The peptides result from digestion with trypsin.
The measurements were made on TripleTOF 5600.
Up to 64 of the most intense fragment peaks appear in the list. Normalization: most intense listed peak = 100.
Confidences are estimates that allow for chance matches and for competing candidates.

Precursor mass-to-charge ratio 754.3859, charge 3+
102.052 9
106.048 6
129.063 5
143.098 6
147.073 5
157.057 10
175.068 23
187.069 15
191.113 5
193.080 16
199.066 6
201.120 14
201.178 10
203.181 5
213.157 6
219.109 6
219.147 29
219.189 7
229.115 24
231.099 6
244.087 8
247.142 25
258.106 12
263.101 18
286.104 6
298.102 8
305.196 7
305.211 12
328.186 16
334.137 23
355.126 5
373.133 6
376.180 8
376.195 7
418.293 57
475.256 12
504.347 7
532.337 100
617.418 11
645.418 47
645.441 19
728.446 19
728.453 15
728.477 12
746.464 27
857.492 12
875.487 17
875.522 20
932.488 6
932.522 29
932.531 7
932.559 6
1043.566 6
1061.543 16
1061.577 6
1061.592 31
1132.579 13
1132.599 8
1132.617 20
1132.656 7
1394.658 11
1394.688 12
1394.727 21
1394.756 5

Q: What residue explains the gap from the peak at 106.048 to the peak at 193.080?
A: The spacing of 87.032 matches serine (S), whose residue mass is 87.032.

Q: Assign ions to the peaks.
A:
ion	m/z
y(1)	106.048
y(2)-H2O	175.068
int(EG)	187.069
y(2)	193.080
int(IV)	213.157
int(VF-CO)	219.147
int(TE)	231.099
int(VF)	247.142
int(GEA)	258.106
int(FD)	263.101
tag ion	305.211
int(DIV)	328.186
int(AFD)	334.137
b(1)	418.293
int(FDIV)	475.256
a(2)	504.347
b(2)	532.337
a(3)	617.418
b(3)	645.418
b(4)-H2O	728.453
b(4)	746.464
b(5)-H2O	857.492
b(5)	875.522
b(6)	932.531
b(7)-H2O	1043.566
b(7)	1061.577
b(8)	1132.617
b(10)	1394.727

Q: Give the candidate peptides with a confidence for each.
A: [+304.2054]-LNLTEGEAFDIVFVESSS
Confidence: 0.99

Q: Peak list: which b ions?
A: b1, b2, b3, b4, b5, b6, b7, b8 and b10.

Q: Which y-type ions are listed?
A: y1 and y2.